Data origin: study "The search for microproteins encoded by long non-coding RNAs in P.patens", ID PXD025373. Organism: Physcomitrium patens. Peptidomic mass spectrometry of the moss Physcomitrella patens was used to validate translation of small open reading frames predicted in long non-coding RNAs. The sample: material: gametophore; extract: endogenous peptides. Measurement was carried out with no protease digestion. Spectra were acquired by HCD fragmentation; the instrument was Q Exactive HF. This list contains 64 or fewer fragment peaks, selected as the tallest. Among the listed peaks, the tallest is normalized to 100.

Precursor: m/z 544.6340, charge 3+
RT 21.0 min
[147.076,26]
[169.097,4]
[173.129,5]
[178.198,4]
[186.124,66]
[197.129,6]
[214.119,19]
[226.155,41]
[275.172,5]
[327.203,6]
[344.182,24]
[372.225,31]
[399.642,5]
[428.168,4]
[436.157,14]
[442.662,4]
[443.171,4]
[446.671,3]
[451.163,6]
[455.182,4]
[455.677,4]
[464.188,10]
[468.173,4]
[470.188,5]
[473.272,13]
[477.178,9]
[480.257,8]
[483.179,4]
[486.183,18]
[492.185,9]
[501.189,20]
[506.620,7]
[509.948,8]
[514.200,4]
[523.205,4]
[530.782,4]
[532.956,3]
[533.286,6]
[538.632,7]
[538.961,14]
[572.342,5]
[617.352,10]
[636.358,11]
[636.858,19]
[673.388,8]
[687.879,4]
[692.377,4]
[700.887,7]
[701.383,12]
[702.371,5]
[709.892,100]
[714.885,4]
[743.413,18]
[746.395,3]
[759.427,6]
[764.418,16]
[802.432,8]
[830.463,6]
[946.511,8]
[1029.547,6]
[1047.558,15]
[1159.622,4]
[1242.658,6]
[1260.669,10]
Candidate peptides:
  NVFNRAKETVTPKQ, 99%
Modified residues: none
Elemental formula: C71H118N22O22
Error: +0.7 ppm
Share of listed intensity explained: 61%
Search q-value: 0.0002
Protein's organism: Physcomitrium patens
Residues the ladder does not order: N4-A6
Ion assignments: 147.076 y1 +Q, 275.172 y2 +K, 372.225 y3 +P, 473.272 y4 +T, 572.342 y5 +V, 673.388 y6 +T, 802.432 y7 +E, 636.358 y11^2, 709.892 y12^2 +F, 759.427 y13^2 +V, 506.620 y13^3, 214.119 b2 +NV, 702.371 b6, 830.463 b7 +K, 480.257 b8^2 +E, 530.782 b9^2 +T, 1159.622 b10 +V, 1260.669 b11 +T, 743.413 b13^2 +PK, 700.887 y12-18^2, 701.383 y12-17^2, 1242.658 b11-18, 186.124 a2, 538.632 parent-18^3, 538.961 parent-17^3, 226.155 internal PK, 327.203 internal TPK